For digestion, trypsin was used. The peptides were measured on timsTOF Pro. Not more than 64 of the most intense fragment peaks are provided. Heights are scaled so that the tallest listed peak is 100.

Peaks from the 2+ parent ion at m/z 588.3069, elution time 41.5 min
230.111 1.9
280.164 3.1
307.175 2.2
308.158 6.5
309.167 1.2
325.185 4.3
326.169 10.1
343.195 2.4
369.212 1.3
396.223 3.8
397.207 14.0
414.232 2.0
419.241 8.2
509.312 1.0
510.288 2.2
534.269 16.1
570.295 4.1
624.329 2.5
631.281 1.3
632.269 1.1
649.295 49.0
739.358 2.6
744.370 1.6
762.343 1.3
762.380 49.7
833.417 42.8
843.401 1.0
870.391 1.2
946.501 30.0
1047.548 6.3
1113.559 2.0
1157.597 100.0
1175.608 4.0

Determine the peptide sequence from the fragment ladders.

Taking the precursor at m/z 588.3069 with its charge of 2+, we get a neutral mass of 1174.599 Da.

y fragments, read from the C-terminus, starting with one water and one proton (19.018):
y? 419.241: +400.223 = an open gap
y? 534.269: +115.028 = D
y? 649.295: +115.026 = D
y? 762.380: +113.085 = L/I
y? 833.417: +71.037 = A
y? 946.501: +113.084 = L/I
y? 1047.548: +101.047 = T
Going from the last y ion to the whole peptide (MH+): 128.06 = Q

b series, N-terminal end first, starting from the mass of a proton (1.007):
b2 230.111: +229.104 = a gap (could be Q + T, in either order)
b3 343.195: +113.084 = L/I
b4 414.232: +71.037 = A

From these steps alone: QTLALDD<gap 400.223>. Read L as L or I.

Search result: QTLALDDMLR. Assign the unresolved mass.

MLR accounts for the 400.223 gap (calc. 400.226).
Calculated mass 1174.602 Da; observed 1174.599 Da.

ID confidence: very high, 99%
Fragment assignments:
419.241 → y3
534.269 → y4
649.295 → y5
762.380 → y6
833.417 → y7
946.501 → y8
1047.548 → y9
230.111 → b2
343.195 → b3
414.232 → b4
631.281 → y5-H2O
632.269 → y5-NH3
744.370 → y6-H2O
325.185 → b3-H2O
326.169 → b3-NH3
396.223 → b4-H2O
397.207 → b4-NH3
509.312 → b5-H2O
510.288 → b5-NH3
624.329 → b6-H2O
739.358 → b7-H2O
870.391 → b8-H2O
1175.608 → precursor